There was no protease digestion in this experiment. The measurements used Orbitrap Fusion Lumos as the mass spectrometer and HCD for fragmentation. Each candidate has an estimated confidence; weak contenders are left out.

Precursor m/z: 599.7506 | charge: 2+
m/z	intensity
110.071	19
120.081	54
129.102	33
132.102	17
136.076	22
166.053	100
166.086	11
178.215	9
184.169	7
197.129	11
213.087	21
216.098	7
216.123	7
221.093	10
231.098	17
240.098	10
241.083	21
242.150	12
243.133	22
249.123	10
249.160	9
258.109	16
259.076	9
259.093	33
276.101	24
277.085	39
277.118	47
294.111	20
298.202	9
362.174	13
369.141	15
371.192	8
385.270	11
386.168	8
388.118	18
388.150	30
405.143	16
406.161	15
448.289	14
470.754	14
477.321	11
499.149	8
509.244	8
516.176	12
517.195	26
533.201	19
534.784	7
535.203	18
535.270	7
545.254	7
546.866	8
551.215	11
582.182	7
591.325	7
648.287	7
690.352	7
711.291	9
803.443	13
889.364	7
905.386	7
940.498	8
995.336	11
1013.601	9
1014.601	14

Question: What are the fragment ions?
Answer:
* 166.05 = y1
* 120.08 = F immonium
* 277.12 = int. EF
* 277.09 = y2-NH3
* 259.09 = b2
* 388.15 = b3-H2O
* 517.20 = b4-H2O
* 276.10 = y2-H2O
* 243.13 = int. EI
* 241.08 = b2-H2O
* 294.11 = y2
* 533.20 = y4-H2O
* 535.20 = b4
* 231.10 = a2
* 258.11 = int. QE
* 405.14 = y3-H2O
* 406.16 = b3
* 242.15 = int. IQ
* 551.22 = y4
* 240.10 = int. QE-H2O
* 249.12 = int. EF-CO
* 386.17 = int. QEQ
* 371.19 = int. EIQ
* 905.39 = b7
* 648.29 = b5

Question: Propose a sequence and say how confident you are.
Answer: EEFEIQEQM[Oxidation]
Confidence: almost certain

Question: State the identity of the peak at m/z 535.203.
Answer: At m/z 535.203 the ion is b4, which denotes the first 4 residues (EEFE), charge 1+.

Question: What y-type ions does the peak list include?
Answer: y1, y2 and y4.

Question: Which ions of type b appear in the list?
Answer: b2, b3, b4, b5 and b7.

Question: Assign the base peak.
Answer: The peak at m/z 166.053 comes from y1, that is, the last residue (M), charge 1+.